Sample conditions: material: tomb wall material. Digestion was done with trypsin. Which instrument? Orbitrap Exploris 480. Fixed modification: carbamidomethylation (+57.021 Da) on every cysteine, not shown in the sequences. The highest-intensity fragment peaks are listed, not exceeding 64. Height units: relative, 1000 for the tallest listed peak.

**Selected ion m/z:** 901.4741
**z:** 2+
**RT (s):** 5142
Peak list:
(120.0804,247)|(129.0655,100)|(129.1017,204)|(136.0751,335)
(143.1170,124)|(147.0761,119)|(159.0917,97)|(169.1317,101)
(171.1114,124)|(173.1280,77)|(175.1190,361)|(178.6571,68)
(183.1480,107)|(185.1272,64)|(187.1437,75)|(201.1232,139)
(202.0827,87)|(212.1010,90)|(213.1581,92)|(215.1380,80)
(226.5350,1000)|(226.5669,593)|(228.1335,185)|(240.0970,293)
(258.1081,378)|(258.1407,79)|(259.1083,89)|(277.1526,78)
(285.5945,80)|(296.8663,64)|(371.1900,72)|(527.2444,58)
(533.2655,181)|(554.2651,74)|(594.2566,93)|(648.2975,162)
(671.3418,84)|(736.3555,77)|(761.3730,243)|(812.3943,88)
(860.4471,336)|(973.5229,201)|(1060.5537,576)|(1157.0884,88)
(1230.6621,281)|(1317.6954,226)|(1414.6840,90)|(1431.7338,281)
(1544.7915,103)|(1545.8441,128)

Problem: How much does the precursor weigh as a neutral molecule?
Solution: It comes to 1800.934 Da, via (m/z − 1.00728) × 2.

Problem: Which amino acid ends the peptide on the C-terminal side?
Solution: R, that is, arginine.

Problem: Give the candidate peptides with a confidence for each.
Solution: EQINSGLSIVLDEATGR, probability 0.90

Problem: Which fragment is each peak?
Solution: 1060.5537 y10, 258.1081 b2, 175.1190 y1, 860.4471 y8, 240.0970 b2-18, 1230.6621 y12, 1431.7338 y14, 761.3730 y7, 1317.6954 y13, 973.5229 y9, 228.1335 internal-IN, 533.2655 y5, 648.2975 y6, 201.1232 internal-LS, 143.1170 internal-GL-28, 171.1114 internal-GL, 213.1581 internal-IV, 202.0827 internal-NS, 173.1280 internal-LS-28, 554.2651 b5-18, 371.1900 b3

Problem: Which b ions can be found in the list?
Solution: b2 and b3.

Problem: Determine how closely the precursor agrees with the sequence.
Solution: m/z (calc) = 901.4682; error = +6.6 ppm.

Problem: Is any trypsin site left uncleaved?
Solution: It has none.